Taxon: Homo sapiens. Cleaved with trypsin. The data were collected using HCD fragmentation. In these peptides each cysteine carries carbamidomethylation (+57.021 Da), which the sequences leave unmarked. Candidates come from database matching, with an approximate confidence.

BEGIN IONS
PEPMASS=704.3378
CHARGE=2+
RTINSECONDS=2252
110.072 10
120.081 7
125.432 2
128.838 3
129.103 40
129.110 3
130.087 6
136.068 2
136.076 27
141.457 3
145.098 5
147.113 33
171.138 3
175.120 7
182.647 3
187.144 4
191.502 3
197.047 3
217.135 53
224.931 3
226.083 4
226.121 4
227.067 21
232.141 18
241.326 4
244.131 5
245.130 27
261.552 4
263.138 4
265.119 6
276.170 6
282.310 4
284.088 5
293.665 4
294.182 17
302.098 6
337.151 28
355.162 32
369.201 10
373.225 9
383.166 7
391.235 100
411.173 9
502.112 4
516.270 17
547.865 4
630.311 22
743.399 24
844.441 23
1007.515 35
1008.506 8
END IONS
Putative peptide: EN(deam)GVYTLNFHGR 0.99
Mods: deamidation on N2
Chemical formula: C62H90N18O20
Theoretical neutral mass: 1406.6579 Da
Precursor error: +2.2 ppm
Taxon: Homo sapiens
Neutral mass: 1406.661 Da
Residues whose order the peaks leave open: E1-G3
Fragment matches: 110.072 imm. H, 120.081 imm. F, 136.076 imm. Y, 175.120 y1, 227.067 b2-H2O, 232.141 y2, 284.088 b3-H2O, 302.098 b3, 369.201 y3, 516.270 y4, 630.311 y5, 743.399 y6, 844.441 y7, 1007.515 y8